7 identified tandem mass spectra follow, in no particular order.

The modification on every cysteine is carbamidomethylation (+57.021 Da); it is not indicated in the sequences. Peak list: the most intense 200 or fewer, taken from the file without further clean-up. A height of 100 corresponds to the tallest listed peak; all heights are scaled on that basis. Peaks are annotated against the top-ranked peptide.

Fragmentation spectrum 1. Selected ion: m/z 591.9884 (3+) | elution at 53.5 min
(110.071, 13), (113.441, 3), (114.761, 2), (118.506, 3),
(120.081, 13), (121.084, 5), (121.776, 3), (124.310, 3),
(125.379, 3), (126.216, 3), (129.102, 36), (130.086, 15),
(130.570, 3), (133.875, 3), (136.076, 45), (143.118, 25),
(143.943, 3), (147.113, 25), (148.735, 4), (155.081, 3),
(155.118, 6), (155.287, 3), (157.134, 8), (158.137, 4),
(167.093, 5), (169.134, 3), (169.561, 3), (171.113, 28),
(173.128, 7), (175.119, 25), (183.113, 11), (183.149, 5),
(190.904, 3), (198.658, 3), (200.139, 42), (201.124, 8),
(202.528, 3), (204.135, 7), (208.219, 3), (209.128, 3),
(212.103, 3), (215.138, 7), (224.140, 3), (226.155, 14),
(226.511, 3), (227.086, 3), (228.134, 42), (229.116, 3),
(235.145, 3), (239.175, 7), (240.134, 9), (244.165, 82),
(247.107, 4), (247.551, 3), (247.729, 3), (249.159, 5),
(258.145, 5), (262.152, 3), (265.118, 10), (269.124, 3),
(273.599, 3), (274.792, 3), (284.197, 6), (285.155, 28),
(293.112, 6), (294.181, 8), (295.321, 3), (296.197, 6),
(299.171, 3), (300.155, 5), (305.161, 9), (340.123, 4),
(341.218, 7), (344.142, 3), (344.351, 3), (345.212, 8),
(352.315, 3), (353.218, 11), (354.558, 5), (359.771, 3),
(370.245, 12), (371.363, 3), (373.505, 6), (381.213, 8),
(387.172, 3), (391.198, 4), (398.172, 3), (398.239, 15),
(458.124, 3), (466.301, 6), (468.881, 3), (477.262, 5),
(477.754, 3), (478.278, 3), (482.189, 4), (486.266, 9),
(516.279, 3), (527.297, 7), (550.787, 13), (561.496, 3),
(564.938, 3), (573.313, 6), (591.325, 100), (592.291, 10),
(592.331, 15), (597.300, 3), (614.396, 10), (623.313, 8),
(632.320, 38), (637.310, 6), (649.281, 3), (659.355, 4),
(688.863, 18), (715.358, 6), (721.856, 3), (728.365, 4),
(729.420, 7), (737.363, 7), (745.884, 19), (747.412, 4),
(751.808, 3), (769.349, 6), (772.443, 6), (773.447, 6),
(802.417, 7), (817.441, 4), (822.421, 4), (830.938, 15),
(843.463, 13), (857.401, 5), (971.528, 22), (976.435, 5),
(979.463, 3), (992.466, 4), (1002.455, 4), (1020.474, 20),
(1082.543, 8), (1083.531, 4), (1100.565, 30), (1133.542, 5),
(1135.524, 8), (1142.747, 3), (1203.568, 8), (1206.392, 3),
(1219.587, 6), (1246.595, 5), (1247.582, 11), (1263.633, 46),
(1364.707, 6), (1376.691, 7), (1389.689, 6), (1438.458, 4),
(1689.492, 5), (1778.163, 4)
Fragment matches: 244.165 [y2], 1263.633 [y10], 136.076 [imm(Y)], 200.139 [int(LN-CO)], 228.134 [int(LN)], 632.320 [y10^2], 129.102 [y1-H2O], 1100.565 [y9], 171.113 [b2], 285.155 [int(GLN)], 147.113 [y1], 143.118 [a2], 971.528 [y8], 745.884 [y12^2], 688.863 [y11^2], 830.938 [y14^2], 398.239 [b4], 130.086 [y1-NH3], 226.155 [y2-H2O], 843.463 [y7], 550.787 [y9^2], 370.245 [a4], 265.118 [int(YE-CO)], 614.396 [y5], 486.266 [y8^2], 623.313 [y10-H2O^2], 1082.543 [y9-H2O], 345.212 [y3], 381.213 [b4-NH3], 737.363 [y12-NH3^2], 802.417 [y13^2], 215.138 [int(LT)], 341.218 [int(LNI)], 729.420 [y6], 284.197 [b3], 293.112 [int(YE)], 477.262 [y8-H2O^2], 1246.595 [y10-NH3], 1083.531 [y9-NH3], 822.421 [y14-NH3^2], 391.198 [int(NIY)], 477.754 [y8-NH3^2]
Suggested sequence: LGLNIYEQNDRLTPK
Assignment confidence: 0.99
Chemical formula: C78H128N22O25
Precursor error: +0.7 ppm
Matched intensity: 53%
Cleavages seen: 13 of 14
Protein match: Moesin (MSN, P26038)
Taxon: Homo sapiens
Observed mass: 1772.943 Da

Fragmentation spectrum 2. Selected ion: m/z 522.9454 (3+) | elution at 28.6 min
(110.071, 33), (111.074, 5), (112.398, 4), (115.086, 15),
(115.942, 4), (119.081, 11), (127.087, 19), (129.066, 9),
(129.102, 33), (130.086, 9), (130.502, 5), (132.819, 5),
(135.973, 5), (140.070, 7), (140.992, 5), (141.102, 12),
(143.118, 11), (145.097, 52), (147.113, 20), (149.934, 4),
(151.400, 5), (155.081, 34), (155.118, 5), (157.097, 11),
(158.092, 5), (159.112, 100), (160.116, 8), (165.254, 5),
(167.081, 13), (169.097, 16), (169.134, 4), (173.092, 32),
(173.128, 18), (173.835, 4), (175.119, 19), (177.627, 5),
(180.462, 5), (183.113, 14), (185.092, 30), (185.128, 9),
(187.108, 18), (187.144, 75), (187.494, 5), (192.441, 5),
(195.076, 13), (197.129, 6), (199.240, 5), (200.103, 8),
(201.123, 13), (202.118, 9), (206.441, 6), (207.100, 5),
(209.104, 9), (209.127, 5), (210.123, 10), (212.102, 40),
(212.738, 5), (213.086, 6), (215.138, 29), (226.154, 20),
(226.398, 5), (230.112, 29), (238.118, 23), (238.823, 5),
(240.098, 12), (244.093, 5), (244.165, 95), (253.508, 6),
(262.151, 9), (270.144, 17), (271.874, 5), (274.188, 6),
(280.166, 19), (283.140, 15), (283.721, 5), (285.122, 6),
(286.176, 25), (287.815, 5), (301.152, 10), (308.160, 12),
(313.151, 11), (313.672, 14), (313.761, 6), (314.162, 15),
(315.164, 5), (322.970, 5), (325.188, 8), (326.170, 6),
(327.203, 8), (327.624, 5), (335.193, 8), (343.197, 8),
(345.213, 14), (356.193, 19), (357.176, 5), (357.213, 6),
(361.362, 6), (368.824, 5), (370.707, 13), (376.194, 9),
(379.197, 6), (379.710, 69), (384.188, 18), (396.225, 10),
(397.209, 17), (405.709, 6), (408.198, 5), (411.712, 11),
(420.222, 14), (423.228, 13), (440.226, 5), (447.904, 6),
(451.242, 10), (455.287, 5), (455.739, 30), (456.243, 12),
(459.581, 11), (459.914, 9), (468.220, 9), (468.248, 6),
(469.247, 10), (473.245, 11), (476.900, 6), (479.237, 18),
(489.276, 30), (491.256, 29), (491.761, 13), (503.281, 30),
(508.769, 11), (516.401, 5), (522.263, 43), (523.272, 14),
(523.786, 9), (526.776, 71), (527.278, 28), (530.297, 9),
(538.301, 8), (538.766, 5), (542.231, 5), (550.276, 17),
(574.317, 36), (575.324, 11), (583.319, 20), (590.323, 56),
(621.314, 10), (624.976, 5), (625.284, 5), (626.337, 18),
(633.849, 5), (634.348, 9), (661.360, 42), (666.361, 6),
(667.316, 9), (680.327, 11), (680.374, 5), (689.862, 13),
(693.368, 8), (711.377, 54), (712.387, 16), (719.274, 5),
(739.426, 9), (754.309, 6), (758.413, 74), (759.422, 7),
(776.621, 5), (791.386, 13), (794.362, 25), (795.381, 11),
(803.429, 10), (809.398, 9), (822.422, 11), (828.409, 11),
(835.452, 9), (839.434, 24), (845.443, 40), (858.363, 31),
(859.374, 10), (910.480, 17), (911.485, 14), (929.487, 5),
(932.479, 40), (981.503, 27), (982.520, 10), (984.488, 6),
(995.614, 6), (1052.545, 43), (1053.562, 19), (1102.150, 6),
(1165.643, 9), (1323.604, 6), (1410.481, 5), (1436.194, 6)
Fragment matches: 244.165 [y2], 526.776 [y11^2], 711.377 [y7], 145.097 [a2], 1052.545 [y11], 212.102 [int(AAS-H2O)], 574.317 [y6], 155.081 [b2-H2O], 110.071 [imm(H)], 129.102 [y1-H2O], 173.092 [b2], 503.281 [y5], 455.739 [y9^2], 491.256 [y10^2], 230.112 [int(AAS)], 527.278 [y11^2 13C], 981.503 [y10], 286.176 [int(TIA)], 839.434 [y8], 226.154 [y2-H2O], 147.113 [y1], 583.319 [y12^2], 356.193 [y7^2], 384.188 [b4-H2O], 910.480 [y9], 712.387 [y7 13C], 283.140 [b3-H2O], 911.485 [y9 13C], 345.213 [y3], 420.222 [y8^2], 491.761 [y10^2 13C], 456.243 [y9^2 13C], 411.712 [y8-NH3^2], 575.324 [y6 13C], 301.152 [b3], 130.086 [y1-NH3], 1165.643 [y12], 343.197 [int(QTI)], 325.188 [int(QTI-H2O)], 693.368 [y7-H2O], 327.203 [y3-H2O], 357.213 [int(TIAA)], 408.198 [int(AAQH)], 633.849 [y13^2], 357.176 [int(ASTP)], 111.074 [imm(H) 13C]
Suggested sequence: ATQTIAAAQHAASTPK
Assignment confidence: 0.99
Chemical formula: C66H111N21O23
Precursor error: -1.1 ppm
Matched intensity: 37%
Cleavages seen: 13 of 15
Protein match: Talin-1 (TLN1, Q9Y490)
Taxon: Homo sapiens
Observed mass: 1565.814 Da

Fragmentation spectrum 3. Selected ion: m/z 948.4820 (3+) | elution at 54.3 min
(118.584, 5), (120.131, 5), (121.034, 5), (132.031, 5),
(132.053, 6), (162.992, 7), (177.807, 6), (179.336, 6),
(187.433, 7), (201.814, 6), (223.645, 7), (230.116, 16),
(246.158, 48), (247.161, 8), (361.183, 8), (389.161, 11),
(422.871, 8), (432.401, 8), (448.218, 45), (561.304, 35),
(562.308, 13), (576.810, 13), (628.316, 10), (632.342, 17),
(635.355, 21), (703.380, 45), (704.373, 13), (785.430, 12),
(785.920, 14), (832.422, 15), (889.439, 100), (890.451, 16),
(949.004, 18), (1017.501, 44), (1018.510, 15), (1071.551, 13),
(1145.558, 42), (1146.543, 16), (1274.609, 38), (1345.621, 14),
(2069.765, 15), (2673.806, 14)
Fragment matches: 889.439 [y9], 246.158 [y2], 448.218 [y4], 703.380 [y7], 1017.501 [y10], 1145.558 [y11], 1274.609 [y12], 561.304 [y5], 632.342 [y6], 1018.510 [y10 13C], 832.422 [y8], 1345.621 [y13], 562.308 [y5 13C], 785.430 [b14^2], 247.161 [y2 13C], 361.183 [y3]
Suggested sequence: [Carbamyl]-KCQRAKLEAAVAEAEQQGEAALSDAR
Assignment confidence: 0.90
Chemical formula: C115H195N39O43S
Precursor error: +8.8 ppm
Matched intensity: 65%
Cleavages seen: 12 of 25
Protein match: Keratin, type II cuticular Hb5 (KRT85, P78386)
Taxon: Homo sapiens
Observed mass: 2842.424 Da

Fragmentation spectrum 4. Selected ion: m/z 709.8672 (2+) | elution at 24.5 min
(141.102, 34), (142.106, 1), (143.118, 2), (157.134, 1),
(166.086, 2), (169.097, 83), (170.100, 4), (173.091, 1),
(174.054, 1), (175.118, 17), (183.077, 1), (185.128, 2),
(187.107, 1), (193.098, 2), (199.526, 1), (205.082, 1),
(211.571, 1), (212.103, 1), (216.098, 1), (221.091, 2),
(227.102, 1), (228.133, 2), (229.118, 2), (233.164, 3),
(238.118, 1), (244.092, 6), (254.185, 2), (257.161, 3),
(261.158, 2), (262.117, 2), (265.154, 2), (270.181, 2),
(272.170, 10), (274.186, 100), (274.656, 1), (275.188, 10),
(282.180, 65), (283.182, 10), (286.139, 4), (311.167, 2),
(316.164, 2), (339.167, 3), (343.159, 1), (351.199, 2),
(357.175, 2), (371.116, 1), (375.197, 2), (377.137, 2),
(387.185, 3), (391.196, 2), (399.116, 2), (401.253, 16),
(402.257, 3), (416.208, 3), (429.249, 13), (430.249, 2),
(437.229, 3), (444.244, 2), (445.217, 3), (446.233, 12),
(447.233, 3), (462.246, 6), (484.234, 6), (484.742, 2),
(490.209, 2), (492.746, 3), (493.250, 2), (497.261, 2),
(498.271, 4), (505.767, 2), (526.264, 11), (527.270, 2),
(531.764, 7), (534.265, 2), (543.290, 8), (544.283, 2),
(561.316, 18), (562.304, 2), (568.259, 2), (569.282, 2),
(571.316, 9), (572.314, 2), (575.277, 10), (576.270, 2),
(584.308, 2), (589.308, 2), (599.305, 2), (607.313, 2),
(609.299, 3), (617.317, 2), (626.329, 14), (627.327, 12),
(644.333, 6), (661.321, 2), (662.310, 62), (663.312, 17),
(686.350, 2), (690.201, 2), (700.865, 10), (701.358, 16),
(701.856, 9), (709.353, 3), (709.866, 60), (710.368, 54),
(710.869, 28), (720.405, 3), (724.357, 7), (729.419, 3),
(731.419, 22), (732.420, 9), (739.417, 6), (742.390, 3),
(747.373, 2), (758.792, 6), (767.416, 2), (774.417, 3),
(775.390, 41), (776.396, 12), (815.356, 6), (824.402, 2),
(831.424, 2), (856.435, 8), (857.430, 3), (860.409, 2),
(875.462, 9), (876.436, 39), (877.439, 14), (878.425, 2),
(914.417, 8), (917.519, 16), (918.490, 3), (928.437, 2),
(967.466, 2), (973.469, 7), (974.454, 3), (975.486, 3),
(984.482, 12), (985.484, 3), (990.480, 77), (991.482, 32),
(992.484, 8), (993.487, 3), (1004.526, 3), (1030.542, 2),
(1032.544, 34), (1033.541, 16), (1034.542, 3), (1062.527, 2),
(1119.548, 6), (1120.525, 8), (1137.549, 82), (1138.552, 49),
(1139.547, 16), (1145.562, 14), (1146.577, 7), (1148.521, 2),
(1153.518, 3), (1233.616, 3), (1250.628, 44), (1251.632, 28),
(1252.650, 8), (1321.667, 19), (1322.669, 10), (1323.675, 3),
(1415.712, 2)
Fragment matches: 274.186 [y2], 169.097 [b2], 1137.549 [y10], 990.480 [y9], 282.180 [b3], 662.310 [y6], 709.866 [prec^2], 710.368 [prec^2 13C], 1138.552 [y10 13C], 1250.628 [y11], 775.390 [y7], 876.436 [y8], 141.102 [a2], 991.482 [y9 13C], 1251.632 [y11 13C], 710.869 [prec^2 13C2], 1321.667 [y12], 175.118 [y1], 663.312 [y6 13C], 701.358 [prec-NH3^2], 1139.547 [y10 13C2], 401.253 [a4], 877.439 [y8 13C], 626.329 [b6-H2O], 429.249 [b4], 446.233 [y4], 776.396 [y7 13C], 526.264 [b5-NH3], 275.188 [y2 13C], 700.865 [prec-H2O^2], 283.182 [b3 13C], 1322.669 [y12 13C], 575.277 [y5], 701.856 [prec-NH3^2 13C], 1120.525 [y10-NH3], 992.484 [y9 13C2], 543.290 [b5], 739.417 [b7-H2O], 1119.548 [y10-H2O], 644.333 [b6], 170.100 [b2 13C], 447.233 [y4 13C], 402.257 [a4 13C], 387.185 [int(ISQ[Deamidated]G)], 1323.675 [y12 13C2], 1233.616 [y11-NH3], 233.164 [int(LF-CO)], 257.161 [y2-NH3], 993.487 [y9 13C3], 569.282 [y10^2], 261.158 [int(LF)], 527.270 [b5-NH3 13C], 254.185 [a3], 185.128 [int(AL)], 430.249 [b4 13C], 262.117 [int(FN)], 157.134 [int(AL-CO)], 216.098 [int(NT)], 142.106 [a2 13C]
Suggested sequence: PALFNTISQ[Deamidated]GDVR
Assignment confidence: 0.99
Chemical formula: C62H99N17O21
Precursor error: -0.2 ppm
Matched intensity: 73%
Cleavages seen: 11 of 12
Protein match: Vacuolar protein sorting-associated protein VTA1 homolog (VTA1, Q9NP79)
Taxon: Homo sapiens
Observed mass: 1417.720 Da

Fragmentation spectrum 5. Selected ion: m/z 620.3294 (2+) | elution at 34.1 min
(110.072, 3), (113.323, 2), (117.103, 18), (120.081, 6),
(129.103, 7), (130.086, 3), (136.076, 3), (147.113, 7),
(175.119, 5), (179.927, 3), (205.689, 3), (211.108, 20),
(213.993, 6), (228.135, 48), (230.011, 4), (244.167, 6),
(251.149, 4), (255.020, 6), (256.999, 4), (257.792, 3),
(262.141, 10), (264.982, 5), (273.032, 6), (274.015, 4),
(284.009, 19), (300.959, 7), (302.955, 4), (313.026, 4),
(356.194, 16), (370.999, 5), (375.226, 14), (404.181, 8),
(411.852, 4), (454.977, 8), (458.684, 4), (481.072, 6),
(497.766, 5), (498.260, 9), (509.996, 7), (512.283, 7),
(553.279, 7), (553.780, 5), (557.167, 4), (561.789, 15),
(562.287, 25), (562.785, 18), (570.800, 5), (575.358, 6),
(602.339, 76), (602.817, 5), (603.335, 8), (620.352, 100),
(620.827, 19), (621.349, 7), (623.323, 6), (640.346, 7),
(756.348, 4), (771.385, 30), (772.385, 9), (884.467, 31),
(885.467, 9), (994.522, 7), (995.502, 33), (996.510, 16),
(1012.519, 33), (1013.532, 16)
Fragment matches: 228.135 [b2], 995.502 [y8-NH3], 1012.519 [y8], 884.467 [y7], 771.385 [y6], 562.287 [y9-NH3^2], 211.108 [b2-NH3], 562.785 [y9-NH3^2 13C], 356.194 [b3], 996.510 [y8-NH3 13C], 561.789 [y9-H2O^2], 375.226 [y3], 262.141 [y2], 885.467 [y7 13C], 772.385 [y6 13C], 498.260 [y8-NH3^2], 512.283 [y4], 640.346 [y5], 994.522 [y8-H2O], 129.103 [y1-H2O], 147.113 [y1], 623.323 [y5-NH3], 570.800 [y9^2], 497.766 [y8-H2O^2], 251.149 [int(HL)], 110.072 [imm(H)], 130.086 [y1-NH3]
Suggested sequence: VQQLMQHLDK
Assignment confidence: 0.99
Chemical formula: C53H90N16O16S
Precursor error: +0.1 ppm
Matched intensity: 49%
Cleavages seen: 9 of 9
Protein match: C-C motif chemokine 21 (CCL21, O00585)
Taxon: Homo sapiens
Observed mass: 1238.644 Da

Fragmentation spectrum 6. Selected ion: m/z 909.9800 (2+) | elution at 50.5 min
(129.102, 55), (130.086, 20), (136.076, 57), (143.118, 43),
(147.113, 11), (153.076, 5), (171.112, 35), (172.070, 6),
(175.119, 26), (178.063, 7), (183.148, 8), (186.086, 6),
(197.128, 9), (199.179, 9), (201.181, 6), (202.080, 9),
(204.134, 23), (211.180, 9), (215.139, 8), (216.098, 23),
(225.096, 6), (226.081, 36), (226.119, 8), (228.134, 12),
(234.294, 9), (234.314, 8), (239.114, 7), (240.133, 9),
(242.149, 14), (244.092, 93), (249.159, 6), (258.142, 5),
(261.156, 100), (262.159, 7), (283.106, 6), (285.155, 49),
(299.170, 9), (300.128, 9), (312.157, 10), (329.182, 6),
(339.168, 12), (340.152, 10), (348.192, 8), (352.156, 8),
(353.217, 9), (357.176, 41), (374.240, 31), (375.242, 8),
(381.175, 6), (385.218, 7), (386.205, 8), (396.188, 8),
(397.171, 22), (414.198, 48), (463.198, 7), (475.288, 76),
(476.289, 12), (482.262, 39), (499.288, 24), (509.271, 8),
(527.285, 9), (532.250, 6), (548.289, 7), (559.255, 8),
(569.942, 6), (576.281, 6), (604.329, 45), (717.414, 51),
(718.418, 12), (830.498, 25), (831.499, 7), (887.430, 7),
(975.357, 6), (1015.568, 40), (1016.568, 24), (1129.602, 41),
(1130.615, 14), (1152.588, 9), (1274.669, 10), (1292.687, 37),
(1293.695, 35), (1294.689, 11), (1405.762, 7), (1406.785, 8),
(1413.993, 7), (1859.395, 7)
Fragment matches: 261.156 [y3], 244.092 [int(NE)], 475.288 [y5], 136.076 [imm(Y)], 129.102 [y1-H2O], 717.414 [y7], 285.155 [b3], 414.198 [b4], 604.329 [y6], 143.118 [a2], 357.176 [int(LNE)], 1292.687 [y12], 226.081 [int(NE-H2O)], 1293.695 [y12 13C], 171.112 [b2], 374.240 [y4], 830.498 [y8], 499.288 [y10-H2O^2], 204.134 [y2], 216.098 [int(NE-CO)], 397.171 [b4-NH3], 130.086 [y1-NH3], 242.149 [int(QI)], 228.134 [int(LN)], 718.418 [y7 13C], 476.289 [y5 13C], 339.168 [int(LNE-H2O)], 147.113 [y1], 1294.689 [y12 13C2], 1274.669 [y12-H2O], 299.170 [int(GQI)], 527.285 [b5], 300.128 [int(NGQ)], 197.128 [int(TI-H2O)], 396.188 [b4-H2O], 215.139 [int(TI)], 509.271 [b5-H2O], 375.242 [y4 13C], 386.205 [a4], 831.499 [y8 13C], 1405.762 [y13], 262.159 [y3 13C], 172.070 [int(NG)], 186.086 [int(GQ)], 329.182 [int(TIGG)]
Suggested sequence: GLNELYNGQILETIGGK
Assignment confidence: 0.99
Chemical formula: C80H131N21O27
Precursor error: -3.8 ppm
Matched intensity: 73%
Cleavages seen: 12 of 16
Protein match: Periostin (POSTN, Q15063)
Taxon: Homo sapiens
Observed mass: 1817.945 Da

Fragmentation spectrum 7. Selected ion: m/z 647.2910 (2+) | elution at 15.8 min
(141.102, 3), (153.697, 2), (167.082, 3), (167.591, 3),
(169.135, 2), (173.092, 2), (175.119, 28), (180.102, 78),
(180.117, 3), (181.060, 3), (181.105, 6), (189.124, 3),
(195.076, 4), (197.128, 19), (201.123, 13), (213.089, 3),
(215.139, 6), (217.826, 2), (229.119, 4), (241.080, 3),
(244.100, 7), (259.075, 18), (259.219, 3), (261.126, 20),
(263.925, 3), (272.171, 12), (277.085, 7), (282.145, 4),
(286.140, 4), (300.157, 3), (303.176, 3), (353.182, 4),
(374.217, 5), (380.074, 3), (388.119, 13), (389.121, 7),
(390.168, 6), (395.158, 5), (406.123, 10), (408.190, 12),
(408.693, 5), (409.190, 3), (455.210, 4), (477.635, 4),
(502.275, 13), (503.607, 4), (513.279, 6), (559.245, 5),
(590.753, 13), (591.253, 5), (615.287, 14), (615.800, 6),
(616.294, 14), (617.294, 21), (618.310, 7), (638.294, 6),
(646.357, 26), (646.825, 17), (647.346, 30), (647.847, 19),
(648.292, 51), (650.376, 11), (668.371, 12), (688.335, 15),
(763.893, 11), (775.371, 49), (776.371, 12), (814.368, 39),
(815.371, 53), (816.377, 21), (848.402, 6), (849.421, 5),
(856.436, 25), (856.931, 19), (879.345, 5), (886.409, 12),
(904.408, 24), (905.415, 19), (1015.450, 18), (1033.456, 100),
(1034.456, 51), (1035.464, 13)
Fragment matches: 1033.456 [y9], 1034.456 [y9 13C], 775.371 [y7], 175.119 [y1], 904.408 [y8], 617.294 [y5], 261.126 [b2], 905.415 [y8 13C], 197.128 [b2-CH4SO], 1015.450 [y9-H2O], 259.075 [int(M[Oxidation]E-H2O)], 688.335 [y6], 590.753 [y10^2], 1035.464 [y9 13C2], 502.275 [y4], 886.409 [y8-H2O], 776.371 [y7 13C], 277.085 [int(M[Oxidation]E)], 390.168 [b3], 638.294 [prec-H2O^2], 374.217 [y3], 591.253 [y10^2 13C], 303.176 [y2]
Suggested sequence: LM[Oxidation]EESADQAQR
Assignment confidence: 0.99
Chemical formula: C50H84N16O22S
Precursor error: +0.6 ppm
Matched intensity: 42%
Cleavages seen: 10 of 10
Protein match: Dynamin-2 (DNM2, P50570)
Taxon: Homo sapiens
Observed mass: 1292.567 Da

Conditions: The specimen is from Homo sapiens. Note that fragmentation was by HCD.